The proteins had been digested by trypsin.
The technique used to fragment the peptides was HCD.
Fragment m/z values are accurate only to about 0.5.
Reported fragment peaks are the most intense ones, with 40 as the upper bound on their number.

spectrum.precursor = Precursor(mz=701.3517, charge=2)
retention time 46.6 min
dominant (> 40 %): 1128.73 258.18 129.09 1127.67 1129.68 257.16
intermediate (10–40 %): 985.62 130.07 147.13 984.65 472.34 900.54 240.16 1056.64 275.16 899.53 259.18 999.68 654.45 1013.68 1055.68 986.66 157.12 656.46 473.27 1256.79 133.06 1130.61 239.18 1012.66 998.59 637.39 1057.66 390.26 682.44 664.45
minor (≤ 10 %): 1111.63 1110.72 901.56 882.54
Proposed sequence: EWRPIC(cam)GIDQK [99%]
Chemical formula: C61H96N18O18S | Matched intensity: 44% | Bonds covered: 6 of 10 | Precursor neutral mass: 1400.689 Da | Residues whose order the peaks leave open: E1-R3, P4-I5, C6-G7
What each peak is:
y1-H2O 129.09
y1 147.13
y2-H2O 257.16
y2-NH3 258.18
y2 275.16
y3 390.26
b3 472.34
a5 654.45
b5-H2O 664.45
b5 682.44
b7-NH3 882.54
b7 899.53
b8 1012.66
b9-NH3 1110.72
b9 1127.67